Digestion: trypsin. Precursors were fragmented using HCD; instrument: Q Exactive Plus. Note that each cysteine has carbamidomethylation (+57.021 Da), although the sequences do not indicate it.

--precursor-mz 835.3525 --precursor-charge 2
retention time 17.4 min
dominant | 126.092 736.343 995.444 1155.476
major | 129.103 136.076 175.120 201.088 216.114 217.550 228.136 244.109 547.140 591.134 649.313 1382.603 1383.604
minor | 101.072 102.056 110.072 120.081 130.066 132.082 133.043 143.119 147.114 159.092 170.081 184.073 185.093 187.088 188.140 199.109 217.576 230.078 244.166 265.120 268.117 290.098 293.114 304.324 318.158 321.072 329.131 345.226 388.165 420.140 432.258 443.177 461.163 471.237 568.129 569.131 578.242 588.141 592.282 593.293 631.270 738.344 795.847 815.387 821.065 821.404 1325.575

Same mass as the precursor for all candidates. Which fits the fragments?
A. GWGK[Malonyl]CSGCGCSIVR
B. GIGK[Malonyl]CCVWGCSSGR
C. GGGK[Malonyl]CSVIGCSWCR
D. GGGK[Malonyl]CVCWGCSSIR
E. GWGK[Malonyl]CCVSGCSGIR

GWGK[Malonyl]CCVSGCSGIR, choice E. b and y ions matched to peaks: 5 for A, 2 for B, 1 for C, 1 for D and 9 for E.

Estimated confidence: 0.99
Fragment annotation:
1155.476: y10
736.343: y7
995.444: y9
244.109: b2
649.313: y6
175.120: y1
216.114: a2
432.258: y4
321.072: internal-CC
159.092: W immonium
578.242: y10++
345.226: y3
133.043: C(cam) immonium
420.140: internal-CCV